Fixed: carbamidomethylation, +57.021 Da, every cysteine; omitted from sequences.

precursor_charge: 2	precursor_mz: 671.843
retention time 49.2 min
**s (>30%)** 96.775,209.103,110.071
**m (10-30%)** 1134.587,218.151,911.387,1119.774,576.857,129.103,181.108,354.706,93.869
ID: HASQELMNTIAK
Confidence in the match: 90%
Bond coverage: 3 of 11
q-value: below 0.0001
Source protein: Methyl-accepting chemotaxis protein McpC (mcpC, P54576)
Residues: 641-652
Measured neutral mass: 1341.671 Da
Interpreted peaks: b2 at 209.103, imm H at 110.071, y10 at 1134.587, y2 at 218.151, b8 at 911.387, y1-18 at 129.103, a2 at 181.108

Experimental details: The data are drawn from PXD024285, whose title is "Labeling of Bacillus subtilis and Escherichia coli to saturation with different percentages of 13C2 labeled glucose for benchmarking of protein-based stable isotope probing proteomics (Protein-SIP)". The study covers Escherichia coli and Bacillus subtilis subsp. subtilis 6051-HGW. Conditions of this sample: strain: ATCC 6051; material: cells; medium: Bacillus minimal medium with glucose; treatment: glucose-2-13C labeling; dose: 0% 13C2 glucose (natural abundance). For digestion, trypsin was used. Data were collected with HCD fragmentation on Q Exactive Plus.